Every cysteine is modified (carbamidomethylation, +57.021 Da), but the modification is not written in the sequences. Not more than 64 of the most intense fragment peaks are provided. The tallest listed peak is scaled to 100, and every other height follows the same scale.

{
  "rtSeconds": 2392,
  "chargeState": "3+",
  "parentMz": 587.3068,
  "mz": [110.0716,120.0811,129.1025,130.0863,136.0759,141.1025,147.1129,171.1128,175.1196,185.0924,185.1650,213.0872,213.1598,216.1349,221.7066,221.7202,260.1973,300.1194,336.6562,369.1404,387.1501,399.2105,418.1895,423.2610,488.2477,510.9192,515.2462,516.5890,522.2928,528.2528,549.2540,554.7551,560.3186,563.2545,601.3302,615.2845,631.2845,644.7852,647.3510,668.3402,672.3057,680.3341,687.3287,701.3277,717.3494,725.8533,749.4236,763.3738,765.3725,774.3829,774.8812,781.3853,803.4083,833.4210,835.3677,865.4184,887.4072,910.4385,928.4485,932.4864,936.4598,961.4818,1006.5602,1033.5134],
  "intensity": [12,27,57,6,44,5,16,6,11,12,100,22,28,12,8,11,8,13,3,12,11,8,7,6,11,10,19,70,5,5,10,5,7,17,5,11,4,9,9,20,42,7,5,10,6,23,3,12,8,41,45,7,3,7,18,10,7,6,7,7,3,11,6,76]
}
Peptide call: IVPDSSKPASMSHYLK (secure, 99%)
Calculated mass: 1758.8975 Da
Share of listed intensity explained: 66%
From protein: Dimethylaniline monooxygenase [N-oxide-forming] 4 (FMO4, P31512)
Location: 501-516
Observed mass: 1758.899 Da
Fragment assignments: 185.1650 = a2, 1033.5134 = y9, 516.5890 = y14^3+, 129.1025 = y1-18, 774.8812 = y14^2+ isotope, 136.0759 = imm. Y, 774.3829 = y14^2+, 213.1598 = b2, 725.8533 = y13^2+, 213.0872 = PD internal, 668.3402 = y12^2+, 515.2462 = PDSSK internal, 147.1129 = y1, 300.1194 = PDS internal, 110.0716 = imm. H, 216.1349 = SK internal, 185.0924 = PD-28 internal, 387.1501 = PDSS internal, 865.4184 = y7, 647.3510 = y5, 260.1973 = y2, 765.3725 = y14-18^2+, 560.3186 = y4, 130.0863 = y1-17, 423.2610 = y3, 936.4598 = y8
Apparently also in the isolation window: ENSHLVTFYGSESHR, charge 3, m/z 588.28; its peaks: 175.1196 = y1, 399.2105 = y3, 528.2528 = y4, 615.2845 = y5, 672.3057 = y6, 680.3341 = b6, 781.3853 = b7, 835.3677 = y7, 928.4485 = b8

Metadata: The biological material was derived from Homo sapiens. Recorded for this sample: material: kidney tissue; method: LC-MS/MS, Q Exactive HF. enzyme=trypsin. Fragmentation used: HCD.